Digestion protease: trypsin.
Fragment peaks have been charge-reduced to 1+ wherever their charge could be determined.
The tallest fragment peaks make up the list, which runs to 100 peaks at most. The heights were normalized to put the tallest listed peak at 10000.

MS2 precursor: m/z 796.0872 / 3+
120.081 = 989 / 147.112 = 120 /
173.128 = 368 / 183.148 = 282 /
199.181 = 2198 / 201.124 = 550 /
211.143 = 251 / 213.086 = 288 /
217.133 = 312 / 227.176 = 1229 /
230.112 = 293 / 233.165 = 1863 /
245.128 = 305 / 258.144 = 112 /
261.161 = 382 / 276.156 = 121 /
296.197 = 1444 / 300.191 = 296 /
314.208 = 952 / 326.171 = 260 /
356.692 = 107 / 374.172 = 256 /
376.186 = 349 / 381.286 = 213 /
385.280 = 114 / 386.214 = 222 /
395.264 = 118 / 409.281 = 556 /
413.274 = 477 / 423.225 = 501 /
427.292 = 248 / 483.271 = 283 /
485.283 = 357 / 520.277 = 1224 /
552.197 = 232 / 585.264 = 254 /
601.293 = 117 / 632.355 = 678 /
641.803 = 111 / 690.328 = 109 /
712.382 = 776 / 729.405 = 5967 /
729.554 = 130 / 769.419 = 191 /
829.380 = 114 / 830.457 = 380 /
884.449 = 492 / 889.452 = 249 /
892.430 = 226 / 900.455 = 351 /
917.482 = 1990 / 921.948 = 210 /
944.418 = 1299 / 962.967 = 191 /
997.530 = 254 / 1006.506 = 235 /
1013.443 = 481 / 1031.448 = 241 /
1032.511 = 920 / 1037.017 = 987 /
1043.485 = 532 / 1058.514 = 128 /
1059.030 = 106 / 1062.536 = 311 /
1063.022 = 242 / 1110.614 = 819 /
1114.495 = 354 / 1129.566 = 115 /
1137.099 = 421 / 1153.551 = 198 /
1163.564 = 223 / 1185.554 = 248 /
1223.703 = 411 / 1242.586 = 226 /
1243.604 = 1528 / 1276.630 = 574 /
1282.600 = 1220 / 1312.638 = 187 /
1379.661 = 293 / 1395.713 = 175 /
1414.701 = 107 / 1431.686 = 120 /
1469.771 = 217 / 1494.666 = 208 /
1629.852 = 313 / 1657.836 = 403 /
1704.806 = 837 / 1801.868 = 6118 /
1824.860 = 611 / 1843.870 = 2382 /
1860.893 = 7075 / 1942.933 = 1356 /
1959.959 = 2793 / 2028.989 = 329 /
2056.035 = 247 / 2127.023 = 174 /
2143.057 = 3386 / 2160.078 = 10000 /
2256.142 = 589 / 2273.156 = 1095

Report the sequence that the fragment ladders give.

Neutral precursor mass: 2385.240 Da, from m/z 796.0872 at charge 3+.

For the y series, read from the C-terminus and start from water plus a proton (19.018):
y2 230.112: +211.094 = a gap (could be N + P, in either order)
y3 386.214: +156.102 = R
y4 485.283: +99.069 = V
y5 632.355: +147.072 = F
y6 729.405: +97.050 = P
y7 830.457: +101.052 = T
y8 917.482: +87.025 = S
y9 1032.511: +115.029 = D
y10 1163.564: +131.053 = M
y11 1276.630: +113.066 = L/I
y ion 1860.893: +584.263 = an open gap
y ion 1959.959: +99.066 = V
y ion 2160.078: +200.119 = a gap (could be L/I + S, or T + V, in either order)
y ion 2273.156: +113.078 = L/I
What remains between the final y ion and the whole peptide (MH+)? 113.09 = L/I

Start at 1.007 (a proton) and follow the b series from the N-terminus:
b2 227.176: +226.169 = possibly L/I + L/I
b3 314.208: +87.032 = S
b4 427.292: +113.084 = L/I
b ion 1110.614: +683.322 = an open gap
b ion 1223.703: +113.089 = L/I
b ion 1469.771: +246.068 = a gap (could be D + M, in either order)
b ion 1657.836: +188.065 = a gap (could be G + M, or S + T, in either order)

Result: LLSLV[584.263 Da]LMDSTPFVR[211.094 Da], incomplete where a mass is shown. I and L are not distinguished.

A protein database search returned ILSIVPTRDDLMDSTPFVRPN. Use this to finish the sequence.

584.263 Da is PTRDD, whose residues add up to 584.255.
211.094 Da is PN, whose residues add up to 211.096.
Calculated mass 2385.236 Da; observed 2385.240 Da.

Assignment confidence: 0.99
Assigned peaks:
120.08,F immonium
173.13,internal LS-CO
199.18,a2+
201.12,internal LS
213.09,y2-NH3+
217.13,internal PF-CO
227.18,b2+
230.11,y2+
245.13,internal PF
296.20,b3-H2O+
300.19,internal SIV
314.21,b3+
356.69,y6-NH3++
386.21,y3+
409.28,b4-H2O+
413.27,internal LSIV
427.29,b4+
485.28,y4+
585.26,internal PTRDD
632.36,y5+
712.38,y6-NH3+
729.41,y6+
830.46,y7+
900.46,y8-NH3+
917.48,y8+
921.95,y16-H2O++
1032.51,y9+
1037.02,y18++
1110.61,b10+
1137.10,y20++
1163.56,y10+
1223.70,b11+
1276.63,y11+
1469.77,b13+
1629.85,a15+
1657.84,b15+
1843.87,y16-NH3+
1860.89,y16+
1942.93,y17-NH3+
1959.96,y17+
2056.04,y18-NH3+
2143.06,y19-NH3+
2160.08,y19+
2256.14,y20-NH3+
2273.16,y20+